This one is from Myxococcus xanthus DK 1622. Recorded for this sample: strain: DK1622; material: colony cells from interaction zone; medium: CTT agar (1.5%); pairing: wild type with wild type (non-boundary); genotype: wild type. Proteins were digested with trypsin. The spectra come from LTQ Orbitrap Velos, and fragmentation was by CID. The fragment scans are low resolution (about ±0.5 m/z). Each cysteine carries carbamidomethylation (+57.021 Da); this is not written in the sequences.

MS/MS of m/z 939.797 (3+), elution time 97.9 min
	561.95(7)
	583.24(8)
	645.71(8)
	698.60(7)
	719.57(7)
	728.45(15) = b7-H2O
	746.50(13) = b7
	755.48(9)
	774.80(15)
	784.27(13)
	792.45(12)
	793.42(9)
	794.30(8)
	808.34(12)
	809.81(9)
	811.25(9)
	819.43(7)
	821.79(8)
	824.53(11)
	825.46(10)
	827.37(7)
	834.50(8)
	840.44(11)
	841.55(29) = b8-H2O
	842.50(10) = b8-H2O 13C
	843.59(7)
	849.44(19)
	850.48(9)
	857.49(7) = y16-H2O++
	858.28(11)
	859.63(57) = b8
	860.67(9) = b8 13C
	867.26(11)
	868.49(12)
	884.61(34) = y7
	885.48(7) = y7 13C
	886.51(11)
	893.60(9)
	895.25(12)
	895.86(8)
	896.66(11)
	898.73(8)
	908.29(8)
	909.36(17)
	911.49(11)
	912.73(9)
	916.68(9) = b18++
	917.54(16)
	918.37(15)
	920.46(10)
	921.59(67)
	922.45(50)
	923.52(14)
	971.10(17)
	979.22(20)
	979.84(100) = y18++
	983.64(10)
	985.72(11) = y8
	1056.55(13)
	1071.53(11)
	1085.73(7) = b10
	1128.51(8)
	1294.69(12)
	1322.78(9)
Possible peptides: {"ALTLFEALPEGQEGACGSTPEEQLLR selected as M+1": "50%", "ALTLFEALPEGQ[Deamidated]EGACGSTPEEQLLR": "10%", "ALTLFEALPEGQEGACGSTPEEQ[Deamidated]LLR": "10%", "another sequence or form": "30%"}
Neutral mass: 2816.369 Da (M+1 peak)